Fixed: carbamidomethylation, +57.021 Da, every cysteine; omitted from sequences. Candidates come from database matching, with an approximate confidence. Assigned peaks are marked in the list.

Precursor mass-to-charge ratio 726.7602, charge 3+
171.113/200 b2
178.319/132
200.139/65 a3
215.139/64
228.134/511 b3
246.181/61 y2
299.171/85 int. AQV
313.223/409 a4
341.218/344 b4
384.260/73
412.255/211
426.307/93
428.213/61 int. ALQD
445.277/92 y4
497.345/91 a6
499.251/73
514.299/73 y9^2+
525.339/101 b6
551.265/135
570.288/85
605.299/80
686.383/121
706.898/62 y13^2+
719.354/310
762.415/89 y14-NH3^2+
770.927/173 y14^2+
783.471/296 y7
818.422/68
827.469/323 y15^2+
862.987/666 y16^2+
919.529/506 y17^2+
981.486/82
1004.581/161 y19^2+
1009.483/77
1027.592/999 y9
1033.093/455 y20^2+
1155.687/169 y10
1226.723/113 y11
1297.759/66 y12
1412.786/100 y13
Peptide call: IGGLLALQDAAKPFPLQAQVK (almost certain)
Theoretical neutral mass: 2177.2572 Da
Precursor mass error: +0.7 ppm
Explained intensity: 80%
Bonds covered: 15 of 20
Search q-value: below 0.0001
Neutral mass: 2177.259 Da
Likely also present: EAVEATGATASVIYVPAPFCK [z=3] - 551.265 (y4); 719.354 (y6); 818.422 (y7); 981.486 (y8)

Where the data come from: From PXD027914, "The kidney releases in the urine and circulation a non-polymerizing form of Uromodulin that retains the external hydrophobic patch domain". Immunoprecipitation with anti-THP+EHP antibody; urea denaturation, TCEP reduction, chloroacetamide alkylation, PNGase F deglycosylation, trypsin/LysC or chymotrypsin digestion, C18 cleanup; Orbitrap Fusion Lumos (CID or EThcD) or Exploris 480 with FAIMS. Sample conditions: organism: Homo sapiens; method: Orbitrap Fusion Lumos, trypsin digest, EThcD. The sample was digested using trypsin. Which fragmentation method? HCD.